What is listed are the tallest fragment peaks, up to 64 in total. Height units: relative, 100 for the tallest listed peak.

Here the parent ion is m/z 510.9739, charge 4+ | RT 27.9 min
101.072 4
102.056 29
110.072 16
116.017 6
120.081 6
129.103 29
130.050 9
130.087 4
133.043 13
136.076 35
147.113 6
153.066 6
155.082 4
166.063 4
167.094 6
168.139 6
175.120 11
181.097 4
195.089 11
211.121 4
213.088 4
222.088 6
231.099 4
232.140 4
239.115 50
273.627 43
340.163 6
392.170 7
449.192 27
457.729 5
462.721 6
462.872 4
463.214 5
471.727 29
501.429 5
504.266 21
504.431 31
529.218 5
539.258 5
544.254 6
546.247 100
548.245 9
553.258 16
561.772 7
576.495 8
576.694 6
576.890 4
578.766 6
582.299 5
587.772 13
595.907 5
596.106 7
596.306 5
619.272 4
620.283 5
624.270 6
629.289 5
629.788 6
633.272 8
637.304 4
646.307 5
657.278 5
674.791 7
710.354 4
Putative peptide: THTGERPYYC(+57.02)TEPGC(+57.02)GR
Estimated confidence: confident, 99%
Modified residues: carbamidomethylation on C10 and carbamidomethylation on C15
Molecular formula: C84H125N27O29S2
Calculated monoisotopic mass: 2039.8578 Da
Intensity explained: 61%
Cleavages seen: 10 of 16
Taxon: Homo sapiens
Observed mass: 2039.866 Da
Residues whose order the peaks leave open: T1-H2, G4-Y8, T11-E12
Peak identities:
- 175.120: y1
- 232.140: y2
- 392.170: y3
- 449.192: y4
- 546.247: y5
- 273.627: y5(2+)
- 239.115: b2
- 340.163: b3
- 471.727: b8(2+)
- 553.258: b9(2+)
- 633.272: b10(2+)
- 529.218: y5-17
- 657.278: y6-18
- 462.721: b8-18(2+)
- 463.214: b8-17(2+)
- 544.254: b9-18(2+)
- 624.270: b10-18(2+)
- 674.791: b11-18(2+)
- 211.121: a2
- 155.082: internal-PG
- 213.088: internal-TE-18
- 231.099: internal-TE
- 102.056: imm. E
- 110.072: imm. H
- 133.043: imm. C(cam)
- 136.076: imm. Y

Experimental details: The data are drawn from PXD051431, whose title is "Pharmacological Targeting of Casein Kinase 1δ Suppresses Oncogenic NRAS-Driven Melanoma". Organism(s): Homo sapiens. Digestion: trypsin. Mass spectrometer: Q Exactive. Fragmentation method: HCD.